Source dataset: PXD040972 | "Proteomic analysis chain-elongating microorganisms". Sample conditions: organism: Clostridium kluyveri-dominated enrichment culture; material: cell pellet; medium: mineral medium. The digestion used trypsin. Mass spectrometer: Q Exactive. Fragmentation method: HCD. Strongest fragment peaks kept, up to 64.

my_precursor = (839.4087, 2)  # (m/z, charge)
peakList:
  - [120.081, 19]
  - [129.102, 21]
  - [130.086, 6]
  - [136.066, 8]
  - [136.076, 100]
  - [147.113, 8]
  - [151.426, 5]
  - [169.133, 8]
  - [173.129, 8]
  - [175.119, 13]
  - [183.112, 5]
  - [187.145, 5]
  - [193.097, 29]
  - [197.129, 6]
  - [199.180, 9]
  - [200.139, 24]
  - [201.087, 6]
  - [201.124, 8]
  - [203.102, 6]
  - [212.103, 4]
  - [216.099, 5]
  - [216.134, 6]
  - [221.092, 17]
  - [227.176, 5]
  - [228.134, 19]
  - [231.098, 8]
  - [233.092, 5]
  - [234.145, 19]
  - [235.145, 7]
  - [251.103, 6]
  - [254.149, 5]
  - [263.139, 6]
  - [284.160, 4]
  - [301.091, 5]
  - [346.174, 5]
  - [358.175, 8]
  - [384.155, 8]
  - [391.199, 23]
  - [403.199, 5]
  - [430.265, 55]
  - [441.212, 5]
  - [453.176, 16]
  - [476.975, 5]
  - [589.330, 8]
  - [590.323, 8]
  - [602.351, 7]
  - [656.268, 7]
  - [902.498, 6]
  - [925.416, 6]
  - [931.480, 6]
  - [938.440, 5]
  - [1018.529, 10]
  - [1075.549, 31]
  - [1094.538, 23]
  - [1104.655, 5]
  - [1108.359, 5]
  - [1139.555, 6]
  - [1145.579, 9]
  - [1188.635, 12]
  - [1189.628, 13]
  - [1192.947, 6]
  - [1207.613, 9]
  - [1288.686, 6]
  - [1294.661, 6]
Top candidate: GYYSIYDDVATPVSK
Probability: 90%
Neutral mass: 1676.803 Da; Residues the ladder does not order: G1-Y2, D7-V9, A10-T11, P12-V13
Annotation:
  136.076 immonium Y
  430.265 y4
  193.097 a2
  1094.538 y10
  129.102 y1-H2O
  234.145 y2
  221.092 b2
  453.176 b4-H2O
  1207.613 y11
  173.129 internal SI-CO
  384.155 b3
  147.113 y1
  169.133 internal PV-CO
  201.124 internal SI
  602.351 y6
  197.129 internal PV
  1294.661 y12
  251.103 internal YS
  130.086 y1-NH3
  931.480 y9
  216.134 y2-H2O
  183.112 internal SI-H2O
  233.092 internal YS-H2O
  284.160 internal PVS